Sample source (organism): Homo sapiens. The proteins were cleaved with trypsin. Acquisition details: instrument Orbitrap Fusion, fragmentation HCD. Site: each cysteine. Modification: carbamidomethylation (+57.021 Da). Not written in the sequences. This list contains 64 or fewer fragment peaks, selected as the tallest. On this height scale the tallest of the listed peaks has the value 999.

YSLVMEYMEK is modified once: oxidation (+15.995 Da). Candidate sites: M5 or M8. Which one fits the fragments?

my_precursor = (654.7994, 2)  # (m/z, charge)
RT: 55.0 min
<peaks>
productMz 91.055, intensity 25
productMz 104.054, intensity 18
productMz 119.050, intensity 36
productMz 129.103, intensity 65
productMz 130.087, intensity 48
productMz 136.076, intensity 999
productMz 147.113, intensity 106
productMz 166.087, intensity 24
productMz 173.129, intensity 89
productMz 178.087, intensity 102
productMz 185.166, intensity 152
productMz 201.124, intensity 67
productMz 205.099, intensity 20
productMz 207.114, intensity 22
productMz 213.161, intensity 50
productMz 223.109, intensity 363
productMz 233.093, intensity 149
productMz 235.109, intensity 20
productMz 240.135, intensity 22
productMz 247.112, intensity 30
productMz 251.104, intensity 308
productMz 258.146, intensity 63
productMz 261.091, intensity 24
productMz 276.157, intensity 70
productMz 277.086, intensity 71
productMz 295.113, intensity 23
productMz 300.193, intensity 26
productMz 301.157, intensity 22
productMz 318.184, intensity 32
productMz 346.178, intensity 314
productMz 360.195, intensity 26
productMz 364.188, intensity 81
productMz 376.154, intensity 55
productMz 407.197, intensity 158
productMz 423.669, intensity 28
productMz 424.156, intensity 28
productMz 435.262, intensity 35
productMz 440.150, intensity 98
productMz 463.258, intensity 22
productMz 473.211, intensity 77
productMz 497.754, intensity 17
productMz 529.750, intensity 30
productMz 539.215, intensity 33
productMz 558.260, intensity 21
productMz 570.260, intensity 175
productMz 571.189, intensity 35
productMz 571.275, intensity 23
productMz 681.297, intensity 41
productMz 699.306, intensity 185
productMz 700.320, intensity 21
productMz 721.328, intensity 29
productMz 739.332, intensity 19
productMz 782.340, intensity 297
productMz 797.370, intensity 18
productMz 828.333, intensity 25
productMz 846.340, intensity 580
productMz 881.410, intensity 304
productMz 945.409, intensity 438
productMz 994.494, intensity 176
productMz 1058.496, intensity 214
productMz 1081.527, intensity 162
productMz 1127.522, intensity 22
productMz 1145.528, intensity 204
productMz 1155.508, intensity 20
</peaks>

M5 is the modified position, so the peptide reads YSLVM(+15.99)EYMEK. y(3) at 407.197, y(4) at 570.260 and y(5) at 699.306 will fit M5 but will not fit M8.

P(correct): 0.99
Peak labels:
| m/z | ion |
|---|---|
| 136.076 | immonium Y |
| 846.340 | y(6) |
| 945.409 | y(7) |
| 223.109 | a(2) |
| 346.178 | b(3)-H2O |
| 251.104 | b(2) |
| 881.410 | y(7)-CH4SO |
| 782.340 | y(6)-CH4SO |
| 1058.496 | y(8) |
| 1145.528 | y(9) |
| 699.306 | y(5) |
| 994.494 | y(8)-CH4SO |
| 570.260 | y(4) |
| 1081.527 | y(9)-CH4SO |
| 407.197 | y(3) |
| 185.166 | int LV-CO |
| 233.093 | b(2)-H2O |
| 147.113 | y(1) |
| 440.150 | int M(+15.99)EY |
| 173.129 | int SL-CO |
| 364.188 | b(3) |
| 473.211 | y(7) 2+ |
| 277.086 | int M(+15.99)E |
| 276.157 | y(2) |
| 201.124 | int SL |
| 129.103 | y(1)-H2O |
| 258.146 | y(2)-H2O |
| 376.154 | int VM(+15.99)E |
| 213.161 | int LV |
| 130.087 | y(1)-NH3 |
| 681.297 | y(5)-H2O |
| 571.189 | int M(+15.99)EYM |
| 435.262 | a(4) |
| 539.215 | int VM(+15.99)EY |
| 529.750 | y(8) 2+ |
| 247.112 | int VM(+15.99) |
| 721.328 | b(6)-H2O |
| 424.156 | int EYM |
| 360.195 | int LVM(+15.99) |
| 300.193 | int SLV |
| 828.333 | y(6)-H2O |
| 261.091 | int ME |
| 295.113 | int YM |
| 463.258 | b(4) |
| 1127.522 | y(9)-H2O |
| 739.332 | b(6) |
| 104.054 | immonium M |
| 497.754 | y(8)-CH4SO 2+ |